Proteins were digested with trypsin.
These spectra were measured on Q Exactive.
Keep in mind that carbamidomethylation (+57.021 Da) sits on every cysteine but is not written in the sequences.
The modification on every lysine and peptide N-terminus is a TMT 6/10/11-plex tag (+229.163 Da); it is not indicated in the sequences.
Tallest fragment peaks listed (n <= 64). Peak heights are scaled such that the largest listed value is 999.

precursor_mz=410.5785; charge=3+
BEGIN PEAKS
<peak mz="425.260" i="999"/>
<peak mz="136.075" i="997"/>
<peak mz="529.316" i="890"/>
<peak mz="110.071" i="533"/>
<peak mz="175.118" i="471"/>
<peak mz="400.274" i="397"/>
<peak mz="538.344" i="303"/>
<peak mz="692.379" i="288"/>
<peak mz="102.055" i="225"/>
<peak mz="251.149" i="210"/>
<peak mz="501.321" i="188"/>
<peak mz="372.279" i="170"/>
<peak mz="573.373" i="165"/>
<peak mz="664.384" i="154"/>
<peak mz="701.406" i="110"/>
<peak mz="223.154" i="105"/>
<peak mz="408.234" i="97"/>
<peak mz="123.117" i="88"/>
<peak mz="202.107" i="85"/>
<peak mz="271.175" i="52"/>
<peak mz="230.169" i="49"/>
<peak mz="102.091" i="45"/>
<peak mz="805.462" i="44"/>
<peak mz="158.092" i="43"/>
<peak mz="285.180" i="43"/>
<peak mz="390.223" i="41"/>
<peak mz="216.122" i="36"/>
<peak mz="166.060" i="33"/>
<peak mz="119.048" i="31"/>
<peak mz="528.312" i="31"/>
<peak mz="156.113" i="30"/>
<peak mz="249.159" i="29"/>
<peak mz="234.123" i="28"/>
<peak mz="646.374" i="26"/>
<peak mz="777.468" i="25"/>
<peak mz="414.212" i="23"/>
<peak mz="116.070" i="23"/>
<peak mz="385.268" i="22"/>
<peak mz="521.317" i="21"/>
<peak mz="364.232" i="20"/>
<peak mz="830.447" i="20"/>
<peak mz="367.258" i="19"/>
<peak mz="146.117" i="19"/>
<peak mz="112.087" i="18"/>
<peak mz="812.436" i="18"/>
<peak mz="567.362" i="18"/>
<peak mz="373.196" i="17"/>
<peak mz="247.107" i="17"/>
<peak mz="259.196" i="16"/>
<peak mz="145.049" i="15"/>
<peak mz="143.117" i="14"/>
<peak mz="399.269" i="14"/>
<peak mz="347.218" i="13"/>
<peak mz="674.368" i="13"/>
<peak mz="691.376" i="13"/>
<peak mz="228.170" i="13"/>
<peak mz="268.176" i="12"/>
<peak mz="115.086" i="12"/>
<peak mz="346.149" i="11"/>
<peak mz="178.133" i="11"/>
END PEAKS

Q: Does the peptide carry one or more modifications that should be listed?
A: Nope.

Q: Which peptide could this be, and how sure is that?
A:
1. GLEYLHLR (99%)

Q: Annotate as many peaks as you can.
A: Imm-E 102.055, Imm-H 110.071, Imm-R-NH3 112.087, Imm-Y 136.075, y1-NH3 158.092, y1 175.118, int(LH-CO) 223.154, tag ion 230.169, int(LH) 251.149, a1 259.196, y2-NH3 271.175, int(LHL) 364.232, a2 372.279, b2 400.274, y3-NH3 408.234, int(YLH) 414.212, y3 425.260, a3 501.321, y4-NH3 521.317, b3 529.316, y4 538.344, a4 664.384, b4-H2O 674.368, b4 692.379, y5 701.406, a5 777.468, b5 805.462, y6-H2O 812.436, y6 830.447